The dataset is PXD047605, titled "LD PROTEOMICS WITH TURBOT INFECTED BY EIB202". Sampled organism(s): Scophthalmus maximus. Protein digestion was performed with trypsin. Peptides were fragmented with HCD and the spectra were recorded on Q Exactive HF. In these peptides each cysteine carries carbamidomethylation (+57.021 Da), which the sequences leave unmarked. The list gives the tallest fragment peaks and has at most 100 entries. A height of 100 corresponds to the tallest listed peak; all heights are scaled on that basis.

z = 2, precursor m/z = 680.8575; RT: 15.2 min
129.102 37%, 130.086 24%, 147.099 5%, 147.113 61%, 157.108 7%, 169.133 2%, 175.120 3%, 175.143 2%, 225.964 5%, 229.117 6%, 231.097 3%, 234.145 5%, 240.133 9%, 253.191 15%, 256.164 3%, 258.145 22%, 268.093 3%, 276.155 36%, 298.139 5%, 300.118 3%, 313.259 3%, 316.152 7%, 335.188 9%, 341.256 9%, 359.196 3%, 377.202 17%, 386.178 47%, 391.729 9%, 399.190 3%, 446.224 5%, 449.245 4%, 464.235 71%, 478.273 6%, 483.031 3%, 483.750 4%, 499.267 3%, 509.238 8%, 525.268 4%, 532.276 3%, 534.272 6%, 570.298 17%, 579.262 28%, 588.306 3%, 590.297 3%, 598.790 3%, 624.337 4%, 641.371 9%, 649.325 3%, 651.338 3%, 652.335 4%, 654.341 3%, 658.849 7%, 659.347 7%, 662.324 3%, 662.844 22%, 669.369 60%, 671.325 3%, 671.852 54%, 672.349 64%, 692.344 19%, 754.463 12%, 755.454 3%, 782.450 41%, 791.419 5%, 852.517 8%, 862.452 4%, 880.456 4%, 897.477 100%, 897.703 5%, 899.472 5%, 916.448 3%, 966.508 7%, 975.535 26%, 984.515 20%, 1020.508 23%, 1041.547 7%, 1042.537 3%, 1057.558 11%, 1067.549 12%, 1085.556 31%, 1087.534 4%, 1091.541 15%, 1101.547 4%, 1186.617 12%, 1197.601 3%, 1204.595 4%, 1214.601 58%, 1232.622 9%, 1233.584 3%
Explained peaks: 147.113 = y1 +K; 276.155 = y2 +E; 377.202 = y3 +T; 464.235 = y4 +S; 579.262 = y5 +D; 692.344 = y6 +I; 791.419 = y7 +V; 862.452 = y8 +A; 975.535 = y9 +L; 1204.595 = y12 +GGD; 386.178 = b4; 499.267 = b5 +L; 570.298 = b6 +A; 669.369 = b7 +V; 335.188 = b7++; 782.450 = b8 +I; 391.729 = b8++; 897.477 = b9 +D; 449.245 = b9++; 984.515 = b10 +S; 1085.556 = b11 +T; 1214.601 = b12 +E; 129.102 = y1-H2O; 130.086 = y1-NH3; 258.145 = y2-H2O; 359.196 = y3-H2O; 446.224 = y4-H2O; 652.335 = b7-NH3; 880.456 = b9-NH3; 966.508 = b10-H2O; 483.750 = b10-H2O++; 1067.549 = b11-H2O; 534.272 = b11-H2O++; 641.371 = a7; 1057.558 = a11; 671.852 = precursor-H2O++; 672.349 = precursor-NH3++; 229.117 = internal DL; 231.097 = internal TE; 298.139 = internal IDS-H2O; 316.152 = internal IDS
Ranked matches:
- RGGDLAVIDSTEK, 99%
PTMs: none
Molecular formula: C56H97N17O22
Calculated monoisotopic mass: 1359.6994 Da
Precursor mass error: +0.8 ppm
Explained intensity: 77%
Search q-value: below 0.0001